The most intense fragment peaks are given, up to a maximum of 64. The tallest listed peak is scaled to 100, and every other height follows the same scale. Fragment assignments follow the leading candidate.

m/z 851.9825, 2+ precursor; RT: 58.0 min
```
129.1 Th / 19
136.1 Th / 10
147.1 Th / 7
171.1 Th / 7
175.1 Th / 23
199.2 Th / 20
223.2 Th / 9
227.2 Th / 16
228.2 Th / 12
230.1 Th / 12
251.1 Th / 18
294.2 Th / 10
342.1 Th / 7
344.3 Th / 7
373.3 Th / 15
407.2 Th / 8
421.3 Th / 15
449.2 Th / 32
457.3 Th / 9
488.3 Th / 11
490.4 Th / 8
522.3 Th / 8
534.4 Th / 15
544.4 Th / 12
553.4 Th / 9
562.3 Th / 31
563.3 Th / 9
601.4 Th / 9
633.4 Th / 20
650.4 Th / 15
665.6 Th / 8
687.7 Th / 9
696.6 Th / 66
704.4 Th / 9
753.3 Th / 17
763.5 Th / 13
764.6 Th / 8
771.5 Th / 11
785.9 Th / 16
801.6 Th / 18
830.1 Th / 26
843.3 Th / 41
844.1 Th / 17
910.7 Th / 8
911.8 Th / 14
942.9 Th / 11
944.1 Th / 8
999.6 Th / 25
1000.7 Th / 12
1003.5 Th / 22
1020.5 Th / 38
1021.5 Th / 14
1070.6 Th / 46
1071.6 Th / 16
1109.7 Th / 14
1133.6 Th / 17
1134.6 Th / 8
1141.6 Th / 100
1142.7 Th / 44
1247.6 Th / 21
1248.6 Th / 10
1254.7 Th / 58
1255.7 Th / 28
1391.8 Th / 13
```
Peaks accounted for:
175.1: y1 +R
373.3: y3 +VV
488.3: y4 +D
601.4: y5 +L
771.5: y7 +GI
999.6: y9 +NN
1070.6: y10 +A
1141.6: y11 +A
1254.7: y12 +L
1391.8: y13 +H
696.6: y13^2+
199.2: b2 +TP
449.2: b4 +LH
562.3: b5 +L
633.4: b6 +A
704.4: b7 +A
294.2: b3-H2O
544.4: b5-H2O
171.1: a2
421.3: a4
534.4: a5
843.3: prec-H2O^2+
563.3: b5 isotope
1000.7: y9 isotope
1071.6: y10 isotope
1142.7: y11 isotope
1255.7: y12 isotope
Peptide: TPLHLAANNGILDVVR, probability 99%
Formula: C75H127N23O22 | Theoretical neutral mass: 1701.9526 Da | Intensity explained: 58% | Backbone bonds with an ion: 11 of 15 | Neutral mass: 1701.950 Da

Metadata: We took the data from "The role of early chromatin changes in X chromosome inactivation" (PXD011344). Organism: Mus musculus. Sample conditions: strain: TX1072 female embryonic stem cell line or derived clone; material: embryonic stem cell nuclear extract; extract: anti-FLAG immunoprecipitation, on-bead digest. Digestion protease: trypsin. Fragmentation was carried out by HCD, with Orbitrap Fusion as the instrument. Low-resolution MS/MS; allow 0.5 m/z on fragment masses.